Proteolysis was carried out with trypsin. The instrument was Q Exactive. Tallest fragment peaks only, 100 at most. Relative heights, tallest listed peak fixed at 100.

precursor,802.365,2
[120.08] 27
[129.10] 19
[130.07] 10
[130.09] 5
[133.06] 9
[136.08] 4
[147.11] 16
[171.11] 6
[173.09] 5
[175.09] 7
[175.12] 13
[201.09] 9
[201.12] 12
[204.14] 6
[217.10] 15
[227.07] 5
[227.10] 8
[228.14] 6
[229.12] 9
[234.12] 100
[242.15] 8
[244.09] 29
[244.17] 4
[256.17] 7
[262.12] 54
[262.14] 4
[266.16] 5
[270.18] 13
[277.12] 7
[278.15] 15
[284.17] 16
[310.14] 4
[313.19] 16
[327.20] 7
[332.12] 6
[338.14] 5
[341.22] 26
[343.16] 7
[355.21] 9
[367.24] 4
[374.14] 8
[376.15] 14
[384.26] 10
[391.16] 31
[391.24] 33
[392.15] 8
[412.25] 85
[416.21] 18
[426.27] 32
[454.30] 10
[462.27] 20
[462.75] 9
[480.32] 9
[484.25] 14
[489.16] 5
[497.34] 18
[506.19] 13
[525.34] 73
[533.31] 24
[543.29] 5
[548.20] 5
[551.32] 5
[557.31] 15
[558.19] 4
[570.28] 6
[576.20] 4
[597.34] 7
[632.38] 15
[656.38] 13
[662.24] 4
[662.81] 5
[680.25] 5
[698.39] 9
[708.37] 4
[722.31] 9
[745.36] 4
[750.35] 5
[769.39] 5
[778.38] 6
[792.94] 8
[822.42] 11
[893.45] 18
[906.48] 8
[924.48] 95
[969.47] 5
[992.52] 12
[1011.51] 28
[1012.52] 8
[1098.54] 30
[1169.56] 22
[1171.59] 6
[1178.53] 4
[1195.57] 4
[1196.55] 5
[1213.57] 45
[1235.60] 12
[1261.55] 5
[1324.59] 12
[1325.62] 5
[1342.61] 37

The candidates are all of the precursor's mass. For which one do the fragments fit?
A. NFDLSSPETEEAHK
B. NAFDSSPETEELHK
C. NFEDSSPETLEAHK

C, which is NFEDSSPETLEAHK.

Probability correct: 0.99
Peak identities: imm(F) (120.08) | y1-H2O (129.10) | y1-NH3 (130.09) | y1 (147.11) | internal EA-CO (173.09) | internal EA (201.09) | internal PE (227.10) | a2 (234.12) | b2 (262.12) | y2-H2O (266.16) | internal FE (277.12) | y2 (284.17) | y3 (355.21) | b3-NH3 (374.14) | b3 (391.16) | y8(2+) (462.75) | y4 (484.25) | b4-NH3 (489.16) | b4 (506.19) | y5 (597.34) | b6-H2O (662.24) | y12-H2O(2+) (662.81) | b6 (680.25) | y6 (698.39) | y8 (924.48) | y9 (1011.51) | y10 (1098.54) | y11-H2O (1195.57) | y11-NH3 (1196.55) | y11 (1213.57) | y12-H2O (1324.59) | y12 (1342.61)